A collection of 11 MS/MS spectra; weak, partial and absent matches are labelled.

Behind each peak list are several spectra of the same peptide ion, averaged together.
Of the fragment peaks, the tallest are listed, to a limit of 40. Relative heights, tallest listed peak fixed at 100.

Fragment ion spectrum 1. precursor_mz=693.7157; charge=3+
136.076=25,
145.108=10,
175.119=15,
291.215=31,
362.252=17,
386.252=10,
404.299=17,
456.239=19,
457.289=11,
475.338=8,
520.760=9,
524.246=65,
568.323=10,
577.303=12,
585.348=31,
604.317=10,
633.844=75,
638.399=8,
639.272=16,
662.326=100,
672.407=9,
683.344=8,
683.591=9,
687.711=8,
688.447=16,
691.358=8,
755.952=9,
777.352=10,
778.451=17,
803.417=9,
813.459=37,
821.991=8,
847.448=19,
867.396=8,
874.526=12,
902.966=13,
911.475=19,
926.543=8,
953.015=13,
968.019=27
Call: (itraq4)-LQAQLDLIEK(itraq4)DYADR (prob. 99%)
Modified residues: an iTRAQ 4-plex tag on the N-terminus and an iTRAQ 4-plex tag on K10 | Bond coverage: 11 of 14 | Stretches of unproven order: L1-Q2, Y12-D14
Fragment annotation:
136.076=25 imm. Y,
145.108=10 tag ion,
175.119=15 y1,
291.215=31 n/a,
362.252=17 n/a,
386.252=10 b2,
404.299=17 n/a,
456.239=19 y6^2,
457.289=11 b3,
475.338=8 n/a,
520.760=9 y7^2,
524.246=65 y4,
568.323=10 b4-17,
577.303=12 y8^2,
585.348=31 b4,
604.317=10 n/a,
633.844=75 y9^2,
638.399=8 n/a,
639.272=16 y5,
662.326=100 n/a,
672.407=9 n/a,
683.344=8 n/a,
683.591=9 n/a,
687.711=8 p-18^3,
688.447=16 n/a,
691.358=8 y10^2,
755.952=9 n/a,
777.352=10 n/a,
778.451=17 b11^2,
803.417=9 y12-17^2,
813.459=37 b6,
821.991=8 n/a,
847.448=19 y13^2,
867.396=8 n/a,
874.526=12 n/a,
902.966=13 y14-17^2,
911.475=19 y6,
926.543=8 b7,
953.015=13 b14^2,
968.019=27 n/a

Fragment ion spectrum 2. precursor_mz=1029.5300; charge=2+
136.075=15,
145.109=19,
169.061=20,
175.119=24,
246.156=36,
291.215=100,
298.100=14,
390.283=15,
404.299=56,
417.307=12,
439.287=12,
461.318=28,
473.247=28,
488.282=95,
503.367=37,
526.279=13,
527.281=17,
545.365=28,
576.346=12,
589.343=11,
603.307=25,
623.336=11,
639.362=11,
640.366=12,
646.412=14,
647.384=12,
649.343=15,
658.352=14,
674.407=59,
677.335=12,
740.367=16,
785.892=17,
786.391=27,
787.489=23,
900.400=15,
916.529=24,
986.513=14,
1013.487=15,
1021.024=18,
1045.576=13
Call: (itraq4)-K(itraq4)QELEEIC(cam)HDLEAR (prob. 99%)
Modified residues: an iTRAQ 4-plex tag on the N-terminus, an iTRAQ 4-plex tag on K1 and carbamidomethylation on C8 | Bond coverage: 12 of 13 | Stretches of unproven order: L11-E12
Fragment annotation:
136.075=15 n/a,
145.109=19 tag ion,
169.061=20 n/a,
175.119=24 y1,
246.156=36 y2,
291.215=100 n/a,
298.100=14 C(cam)H internal,
390.283=15 n/a,
404.299=56 n/a,
417.307=12 b1,
439.287=12 n/a,
461.318=28 n/a,
473.247=28 n/a,
488.282=95 y4,
503.367=37 n/a,
526.279=13 n/a,
527.281=17 n/a,
545.365=28 b2,
576.346=12 n/a,
589.343=11 n/a,
603.307=25 y5,
623.336=11 n/a,
639.362=11 n/a,
640.366=12 n/a,
646.412=14 a3,
647.384=12 n/a,
649.343=15 n/a,
658.352=14 n/a,
674.407=59 b3,
677.335=12 n/a,
740.367=16 y6,
785.892=17 b10^2,
786.391=27 b10^2 M+1,
787.489=23 b4,
900.400=15 y7,
916.529=24 b5,
986.513=14 n/a,
1013.487=15 y8,
1021.024=18 p-17^2,
1045.576=13 b6

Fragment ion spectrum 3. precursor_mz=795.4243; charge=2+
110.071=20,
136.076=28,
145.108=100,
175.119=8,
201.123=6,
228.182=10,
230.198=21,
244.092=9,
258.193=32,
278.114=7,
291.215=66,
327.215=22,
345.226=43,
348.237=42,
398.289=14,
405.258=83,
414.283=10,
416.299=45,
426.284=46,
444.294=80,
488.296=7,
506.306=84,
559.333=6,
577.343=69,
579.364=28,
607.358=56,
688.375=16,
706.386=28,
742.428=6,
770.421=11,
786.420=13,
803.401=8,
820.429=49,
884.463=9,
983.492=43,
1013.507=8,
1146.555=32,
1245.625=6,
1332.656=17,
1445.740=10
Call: (itraq4)-ISVYYNEATGGK(itraq4) (prob. 99%)
Modified residues: an iTRAQ 4-plex tag on the N-terminus and an iTRAQ 4-plex tag on K12 | Bond coverage: 11 of 11 | Stretches of unproven order: none
Fragment annotation:
110.071=20 n/a,
136.076=28 imm. Y,
145.108=100 tag ion,
175.119=8 n/a,
201.123=6 n/a,
228.182=10 n/a,
230.198=21 a1,
244.092=9 NE internal,
258.193=32 b1,
278.114=7 YN internal,
291.215=66 y1,
327.215=22 b2-18,
345.226=43 b2,
348.237=42 y2,
398.289=14 n/a,
405.258=83 y3,
414.283=10 n/a,
416.299=45 a3,
426.284=46 b3-18,
444.294=80 b3,
488.296=7 y4-18,
506.306=84 y4,
559.333=6 y5-18,
577.343=69 y5,
579.364=28 a4,
607.358=56 b4,
688.375=16 y6-18,
706.386=28 y6,
742.428=6 a5,
770.421=11 b5,
786.420=13 p-18^2,
803.401=8 y7-17,
820.429=49 y7,
884.463=9 b6,
983.492=43 y8,
1013.507=8 b7,
1146.555=32 y9,
1245.625=6 y10,
1332.656=17 y11,
1445.740=10 n/a

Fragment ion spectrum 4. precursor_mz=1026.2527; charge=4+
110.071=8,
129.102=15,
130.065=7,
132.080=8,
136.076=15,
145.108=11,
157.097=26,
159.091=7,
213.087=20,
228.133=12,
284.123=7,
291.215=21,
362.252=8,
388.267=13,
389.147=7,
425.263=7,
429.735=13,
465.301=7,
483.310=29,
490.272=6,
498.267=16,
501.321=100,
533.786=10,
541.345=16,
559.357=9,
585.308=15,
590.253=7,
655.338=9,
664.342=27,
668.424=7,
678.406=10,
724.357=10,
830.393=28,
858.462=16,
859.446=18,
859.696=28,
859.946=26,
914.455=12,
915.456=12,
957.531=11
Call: (itraq4)-IMRPTDVPDTGLLC(cam)DLLWSDPDK(itraq4)DVQGWGENDR (prob. 60%) or anything else (prob. 40%)
Fragment annotation:
110.071=8 n/a,
129.102=15 n/a,
130.065=7 n/a,
132.080=8 n/a,
136.076=15 n/a,
145.108=11 tag ion,
157.097=26 n/a,
159.091=7 imm. W,
213.087=20 n/a,
228.133=12 n/a,
284.123=7 n/a,
291.215=21 n/a,
362.252=8 n/a,
388.267=13 n/a,
389.147=7 LC(cam)D internal,
425.263=7 n/a,
429.735=13 b6^2,
465.301=7 n/a,
483.310=29 n/a,
490.272=6 n/a,
498.267=16 n/a,
501.321=100 n/a,
533.786=10 n/a,
541.345=16 n/a,
559.357=9 n/a,
585.308=15 b9^2,
590.253=7 y5,
655.338=9 b11-18^2,
664.342=27 b11^2,
668.424=7 n/a,
678.406=10 n/a,
724.357=10 y11^2,
830.393=28 y13^2,
858.462=16 b6,
859.446=18 n/a,
859.696=28 n/a,
859.946=26 n/a,
914.455=12 n/a,
915.456=12 n/a,
957.531=11 b7

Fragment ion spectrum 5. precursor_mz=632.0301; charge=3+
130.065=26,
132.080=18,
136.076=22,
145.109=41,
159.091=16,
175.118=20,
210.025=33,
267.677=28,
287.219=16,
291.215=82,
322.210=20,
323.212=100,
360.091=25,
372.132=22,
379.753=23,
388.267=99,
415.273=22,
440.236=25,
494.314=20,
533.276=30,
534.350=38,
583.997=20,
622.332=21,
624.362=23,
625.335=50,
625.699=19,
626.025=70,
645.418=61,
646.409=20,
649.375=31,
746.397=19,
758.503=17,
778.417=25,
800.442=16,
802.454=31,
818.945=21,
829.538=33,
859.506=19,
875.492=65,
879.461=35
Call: (itraq4)-IK(itraq4)DIAWTEDSK(itraq4)R (prob. 99%)
Modified residues: an iTRAQ 4-plex tag on the N-terminus, an iTRAQ 4-plex tag on K2 and an iTRAQ 4-plex tag on K11 | Bond coverage: 9 of 11 | Stretches of unproven order: K2-D3, S10-K11
Fragment annotation:
130.065=26 n/a,
132.080=18 n/a,
136.076=22 n/a,
145.109=41 tag ion,
159.091=16 imm. W,
175.118=20 y1,
210.025=33 n/a,
267.677=28 y3^2,
287.219=16 n/a,
291.215=82 n/a,
322.210=20 n/a,
323.212=100 b3^2,
360.091=25 n/a,
372.132=22 n/a,
379.753=23 b4^2,
388.267=99 n/a,
415.273=22 b5^2,
440.236=25 y6^2,
494.314=20 n/a,
533.276=30 y7^2,
534.350=38 y3,
583.997=20 n/a,
622.332=21 n/a,
624.362=23 n/a,
625.335=50 y9^2,
625.699=19 n/a,
626.025=70 p-18^3,
645.418=61 b3,
646.409=20 n/a,
649.375=31 y4,
746.397=19 n/a,
758.503=17 b4,
778.417=25 y5,
800.442=16 n/a,
802.454=31 n/a,
818.945=21 y11^2,
829.538=33 b5,
859.506=19 n/a,
875.492=65 n/a,
879.461=35 y6

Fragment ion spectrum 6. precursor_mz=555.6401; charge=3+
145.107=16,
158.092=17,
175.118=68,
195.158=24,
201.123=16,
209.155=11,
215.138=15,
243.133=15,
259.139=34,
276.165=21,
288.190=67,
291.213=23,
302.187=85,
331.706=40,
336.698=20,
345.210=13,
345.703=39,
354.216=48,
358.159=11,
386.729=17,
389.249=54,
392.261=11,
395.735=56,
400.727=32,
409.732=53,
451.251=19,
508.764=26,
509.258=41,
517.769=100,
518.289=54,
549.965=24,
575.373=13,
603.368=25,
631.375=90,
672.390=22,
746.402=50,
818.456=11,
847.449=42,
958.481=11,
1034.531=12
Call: (itraq4)-K(itraq4)GESQTDIEITR (prob. 99%)
Modified residues: an iTRAQ 4-plex tag on the N-terminus and an iTRAQ 4-plex tag on K1 | Bond coverage: 10 of 11 | Stretches of unproven order: G2-E3
Fragment annotation:
145.107=16 tag ion,
158.092=17 y1-17,
175.118=68 y1,
195.158=24 n/a,
201.123=16 n/a,
209.155=11 b1^2,
215.138=15 IT internal,
243.133=15 IE internal,
259.139=34 y2-17,
276.165=21 y2,
288.190=67 n/a,
291.213=23 n/a,
302.187=85 b3^2,
331.706=40 n/a,
336.698=20 b4-18^2,
345.210=13 n/a,
345.703=39 b4^2,
354.216=48 n/a,
358.159=11 DIE internal,
386.729=17 n/a,
389.249=54 y3,
392.261=11 n/a,
395.735=56 n/a,
400.727=32 b5-18^2,
409.732=53 b5^2,
451.251=19 b6-18^2,
508.764=26 b7-18^2,
509.258=41 b7-17^2,
517.769=100 b7^2,
518.289=54 y4,
549.965=24 p-17^3,
575.373=13 a3,
603.368=25 b3,
631.375=90 y5,
672.390=22 b4-18,
746.402=50 y6,
818.456=11 b5,
847.449=42 y7,
958.481=11 y8-17,
1034.531=12 b7

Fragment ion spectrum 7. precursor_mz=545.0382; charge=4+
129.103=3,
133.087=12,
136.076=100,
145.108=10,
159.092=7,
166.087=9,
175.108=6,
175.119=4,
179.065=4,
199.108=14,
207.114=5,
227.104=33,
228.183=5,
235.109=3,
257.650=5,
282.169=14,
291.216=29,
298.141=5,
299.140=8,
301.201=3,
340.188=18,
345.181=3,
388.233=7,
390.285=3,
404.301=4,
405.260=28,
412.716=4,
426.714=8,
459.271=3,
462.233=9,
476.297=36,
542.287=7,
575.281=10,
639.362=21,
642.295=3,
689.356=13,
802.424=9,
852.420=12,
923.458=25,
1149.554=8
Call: (itraq4)-HPYFYAPELLYYANK(itraq4) (prob. 99%)
Modified residues: an iTRAQ 4-plex tag on the N-terminus and an iTRAQ 4-plex tag on K15 | Bond coverage: 11 of 14 | Stretches of unproven order: P2-Y3, P7-E8
Fragment annotation:
129.103=3 n/a,
133.087=12 n/a,
136.076=100 imm. Y,
145.108=10 tag ion,
159.092=7 n/a,
166.087=9 n/a,
175.108=6 n/a,
175.119=4 n/a,
179.065=4 n/a,
199.108=14 PE-28 internal,
207.114=5 YA-28 internal,
227.104=33 PE internal,
228.183=5 n/a,
235.109=3 YA internal,
257.650=5 n/a,
282.169=14 b1,
291.216=29 y1,
298.141=5 APE internal,
299.140=8 n/a,
301.201=3 n/a,
340.188=18 PEL internal,
345.181=3 b4^2,
388.233=7 y2-17,
390.285=3 n/a,
404.301=4 n/a,
405.260=28 y2,
412.716=4 n/a,
426.714=8 b5^2,
459.271=3 y3-17,
462.233=9 b6^2,
476.297=36 y3,
542.287=7 b3,
575.281=10 b8^2,
639.362=21 y4,
642.295=3 PYFYA internal,
689.356=13 b4,
802.424=9 y5,
852.420=12 b5,
923.458=25 b6,
1149.554=8 b8

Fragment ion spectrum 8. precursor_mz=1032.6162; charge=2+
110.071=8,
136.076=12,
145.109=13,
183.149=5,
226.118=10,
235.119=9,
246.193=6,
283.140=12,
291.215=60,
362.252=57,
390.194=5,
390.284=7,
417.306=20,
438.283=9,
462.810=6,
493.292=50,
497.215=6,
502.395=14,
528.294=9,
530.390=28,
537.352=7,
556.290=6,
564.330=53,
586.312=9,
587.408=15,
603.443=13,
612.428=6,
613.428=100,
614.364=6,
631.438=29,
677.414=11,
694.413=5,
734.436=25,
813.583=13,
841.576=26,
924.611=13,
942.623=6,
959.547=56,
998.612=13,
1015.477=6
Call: (itraq4)-K(itraq4)LTPITYPQGLAMAK(itraq4) (prob. 99%)
Modified residues: an iTRAQ 4-plex tag on the N-terminus, an iTRAQ 4-plex tag on K1 and an iTRAQ 4-plex tag on K15 | Bond coverage: 12 of 14 | Stretches of unproven order: P4-I5, P8-Q9
Fragment annotation:
110.071=8 n/a,
136.076=12 imm. Y,
145.109=13 tag ion,
183.149=5 n/a,
226.118=10 PQ internal,
235.119=9 n/a,
246.193=6 n/a,
283.140=12 PQG internal,
291.215=60 y1,
362.252=57 y2,
390.194=5 n/a,
390.284=7 n/a,
417.306=20 b1,
438.283=9 n/a,
462.810=6 n/a,
493.292=50 y3,
497.215=6 n/a,
502.395=14 a2,
528.294=9 n/a,
530.390=28 b2,
537.352=7 n/a,
556.290=6 n/a,
564.330=53 y4,
586.312=9 n/a,
587.408=15 n/a,
603.443=13 a3,
612.428=6 n/a,
613.428=100 b3-18,
614.364=6 n/a,
631.438=29 b3,
677.414=11 y5,
694.413=5 b10^2,
734.436=25 y6,
813.583=13 a5,
841.576=26 b5,
924.611=13 b6-18,
942.623=6 b6,
959.547=56 y8,
998.612=13 n/a,
1015.477=6 n/a

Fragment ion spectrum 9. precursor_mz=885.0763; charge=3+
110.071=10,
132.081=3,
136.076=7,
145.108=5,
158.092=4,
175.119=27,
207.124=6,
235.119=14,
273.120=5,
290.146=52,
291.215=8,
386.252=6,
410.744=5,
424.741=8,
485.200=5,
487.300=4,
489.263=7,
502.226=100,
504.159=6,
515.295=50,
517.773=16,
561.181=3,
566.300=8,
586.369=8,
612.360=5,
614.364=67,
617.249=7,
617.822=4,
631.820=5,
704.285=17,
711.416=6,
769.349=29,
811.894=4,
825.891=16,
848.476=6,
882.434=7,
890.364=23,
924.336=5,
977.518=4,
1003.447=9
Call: (itraq4)-LQEVPHEGPMC(cam)DLLWSDPDDR (prob. 99%)
Modified residues: an iTRAQ 4-plex tag on the N-terminus and carbamidomethylation on C11 | Bond coverage: 17 of 20 | Stretches of unproven order: L1-Q2, C11-D12, P18-D19
Fragment annotation:
110.071=10 imm. H,
132.081=3 n/a,
136.076=7 n/a,
145.108=5 tag ion,
158.092=4 y1-17,
175.119=27 y1,
207.124=6 PH-28 internal,
235.119=14 PH internal,
273.120=5 y2-17,
290.146=52 y2,
291.215=8 n/a,
386.252=6 b2,
410.744=5 n/a,
424.741=8 b6^2,
485.200=5 y4-17,
487.300=4 a3,
489.263=7 b7^2,
502.226=100 y4,
504.159=6 PMC(cam)D internal,
515.295=50 b3,
517.773=16 b8^2,
561.181=3 n/a,
566.300=8 b9^2,
586.369=8 a4,
612.360=5 n/a,
614.364=67 b4,
617.249=7 y5,
617.822=4 n/a,
631.820=5 b10^2,
704.285=17 y6,
711.416=6 b5,
769.349=29 b12^2,
811.894=4 n/a,
825.891=16 b13^2,
848.476=6 b6,
882.434=7 b14^2,
890.364=23 y7,
924.336=5 n/a,
977.518=4 b7,
1003.447=9 y8

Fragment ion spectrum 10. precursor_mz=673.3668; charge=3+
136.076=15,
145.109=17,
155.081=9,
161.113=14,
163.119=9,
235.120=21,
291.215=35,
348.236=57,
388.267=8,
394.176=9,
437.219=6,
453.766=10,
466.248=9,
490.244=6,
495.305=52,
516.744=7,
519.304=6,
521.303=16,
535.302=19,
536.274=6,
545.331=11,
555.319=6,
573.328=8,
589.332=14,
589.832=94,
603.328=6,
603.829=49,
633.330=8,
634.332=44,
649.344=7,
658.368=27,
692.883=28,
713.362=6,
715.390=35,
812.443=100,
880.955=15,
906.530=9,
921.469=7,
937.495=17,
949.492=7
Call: (itraq4)-INFDK(itraq4)YHPGYFGK(itraq4) (prob. 99%)
Modified residues: an iTRAQ 4-plex tag on the N-terminus, an iTRAQ 4-plex tag on K5 and an iTRAQ 4-plex tag on K13 | Bond coverage: 11 of 12 | Stretches of unproven order: N2-F3
Fragment annotation:
136.076=15 imm. Y,
145.109=17 tag ion,
155.081=9 PG internal,
161.113=14 n/a,
163.119=9 n/a,
235.120=21 HP internal,
291.215=35 y1,
348.236=57 y2,
388.267=8 n/a,
394.176=9 n/a,
437.219=6 n/a,
453.766=10 b5^2,
466.248=9 n/a,
490.244=6 n/a,
495.305=52 y3,
516.744=7 n/a,
519.304=6 b3,
521.303=16 n/a,
535.302=19 b6^2,
536.274=6 n/a,
545.331=11 n/a,
555.319=6 n/a,
573.328=8 K(itraq4)YH internal,
589.332=14 n/a,
589.832=94 n/a,
603.328=6 n/a,
603.829=49 b7^2,
633.330=8 n/a,
634.332=44 b4,
649.344=7 NFDK(itraq4) internal,
658.368=27 y4,
692.883=28 y9^2,
713.362=6 n/a,
715.390=35 y5,
812.443=100 y6,
880.955=15 y12^2,
906.530=9 b5,
921.469=7 n/a,
937.495=17 n/a,
949.492=7 n/a

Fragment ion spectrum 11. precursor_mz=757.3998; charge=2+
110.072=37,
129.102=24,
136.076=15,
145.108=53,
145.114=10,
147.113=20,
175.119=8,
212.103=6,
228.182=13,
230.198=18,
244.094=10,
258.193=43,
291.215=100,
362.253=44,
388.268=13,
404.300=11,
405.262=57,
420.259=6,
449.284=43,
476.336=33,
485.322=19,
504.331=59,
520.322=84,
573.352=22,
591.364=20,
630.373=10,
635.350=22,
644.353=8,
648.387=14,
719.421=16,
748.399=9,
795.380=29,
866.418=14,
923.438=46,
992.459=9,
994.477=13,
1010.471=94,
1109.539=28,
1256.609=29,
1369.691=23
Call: (itraq4)-LFVSGAC(cam)DASAK(itraq4) (prob. 99%)
Modified residues: an iTRAQ 4-plex tag on the N-terminus, carbamidomethylation on C7 and an iTRAQ 4-plex tag on K12 | Bond coverage: 11 of 11 | Stretches of unproven order: none
Fragment annotation:
110.072=37 n/a,
129.102=24 n/a,
136.076=15 n/a,
145.108=53 tag ion,
145.114=10 n/a,
147.113=20 n/a,
175.119=8 n/a,
212.103=6 n/a,
228.182=13 n/a,
230.198=18 a1,
244.094=10 n/a,
258.193=43 b1,
291.215=100 y1,
362.253=44 y2,
388.268=13 n/a,
404.300=11 n/a,
405.262=57 b2,
420.259=6 n/a,
449.284=43 y3,
476.336=33 a3,
485.322=19 n/a,
504.331=59 b3,
520.322=84 y4,
573.352=22 b4-18,
591.364=20 b4,
630.373=10 b5-18,
635.350=22 y5,
644.353=8 n/a,
648.387=14 b5,
719.421=16 b6,
748.399=9 p-18^2,
795.380=29 y6,
866.418=14 y7,
923.438=46 y8,
992.459=9 y9-18,
994.477=13 b8,
1010.471=94 y9,
1109.539=28 y10,
1256.609=29 y11,
1369.691=23 n/a

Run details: The specimen is from Plasmodium falciparum. Fragmentation: HCD.